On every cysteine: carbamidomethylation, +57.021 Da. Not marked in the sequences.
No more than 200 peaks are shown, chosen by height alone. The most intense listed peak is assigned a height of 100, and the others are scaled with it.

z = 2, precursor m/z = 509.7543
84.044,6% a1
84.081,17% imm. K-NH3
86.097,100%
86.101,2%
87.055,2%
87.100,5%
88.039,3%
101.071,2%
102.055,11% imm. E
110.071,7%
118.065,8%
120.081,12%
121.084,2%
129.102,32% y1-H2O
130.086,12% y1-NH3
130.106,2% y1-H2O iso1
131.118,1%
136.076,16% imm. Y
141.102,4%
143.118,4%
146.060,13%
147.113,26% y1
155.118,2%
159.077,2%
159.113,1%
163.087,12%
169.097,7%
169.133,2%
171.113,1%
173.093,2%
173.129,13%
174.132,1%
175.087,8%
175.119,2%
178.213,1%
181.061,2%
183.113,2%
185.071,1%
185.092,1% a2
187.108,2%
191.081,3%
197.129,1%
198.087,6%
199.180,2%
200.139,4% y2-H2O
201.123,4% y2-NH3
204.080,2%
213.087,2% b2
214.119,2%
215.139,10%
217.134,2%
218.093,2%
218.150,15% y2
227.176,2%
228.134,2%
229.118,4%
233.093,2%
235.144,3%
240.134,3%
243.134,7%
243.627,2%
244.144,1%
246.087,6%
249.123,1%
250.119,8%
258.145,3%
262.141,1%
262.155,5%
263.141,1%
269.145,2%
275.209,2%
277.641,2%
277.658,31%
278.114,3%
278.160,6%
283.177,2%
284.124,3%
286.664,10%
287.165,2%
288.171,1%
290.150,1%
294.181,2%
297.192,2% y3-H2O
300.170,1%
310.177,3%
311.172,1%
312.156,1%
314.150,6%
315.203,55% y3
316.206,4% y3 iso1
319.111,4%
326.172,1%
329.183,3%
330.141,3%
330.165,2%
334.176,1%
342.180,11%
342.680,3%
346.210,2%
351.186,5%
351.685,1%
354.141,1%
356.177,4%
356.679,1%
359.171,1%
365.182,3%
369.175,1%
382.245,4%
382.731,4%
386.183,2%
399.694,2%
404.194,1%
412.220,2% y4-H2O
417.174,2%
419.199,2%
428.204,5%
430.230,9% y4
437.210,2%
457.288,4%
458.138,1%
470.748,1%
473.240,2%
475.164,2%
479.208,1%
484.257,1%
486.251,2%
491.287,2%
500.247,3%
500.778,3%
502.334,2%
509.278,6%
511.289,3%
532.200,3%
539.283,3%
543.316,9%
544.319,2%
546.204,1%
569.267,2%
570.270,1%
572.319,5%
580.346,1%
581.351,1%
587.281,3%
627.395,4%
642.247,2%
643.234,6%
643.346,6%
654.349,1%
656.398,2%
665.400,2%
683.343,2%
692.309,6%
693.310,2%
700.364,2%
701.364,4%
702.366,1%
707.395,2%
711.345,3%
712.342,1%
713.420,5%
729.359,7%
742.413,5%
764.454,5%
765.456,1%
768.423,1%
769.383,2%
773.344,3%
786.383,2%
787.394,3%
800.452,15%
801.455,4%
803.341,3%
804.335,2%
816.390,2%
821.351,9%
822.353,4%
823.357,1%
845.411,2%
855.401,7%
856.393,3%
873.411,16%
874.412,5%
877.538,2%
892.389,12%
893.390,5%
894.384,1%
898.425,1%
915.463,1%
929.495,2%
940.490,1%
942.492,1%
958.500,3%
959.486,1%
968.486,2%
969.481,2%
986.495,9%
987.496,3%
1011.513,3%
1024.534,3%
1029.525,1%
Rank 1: (-18.01)-ETYGRN(+0.98)PAK
Confidence: favoured, 65%
Other contenders: (-18.01)-ETYGRN(+0.98)APK (outside chance, 5%)
The peaks leave doubt about the order of one residue pair.
Precursor neutral mass: 1017.494 Da

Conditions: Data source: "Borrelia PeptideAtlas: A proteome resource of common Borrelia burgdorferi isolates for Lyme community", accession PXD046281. In terms of species, the sample is from Borreliella burgdorferi. Sample conditions: run type: fraction series; strain: B31-5A4; extract: total proteome, high pH reversed-phase fractionation; fraction: fraction 5.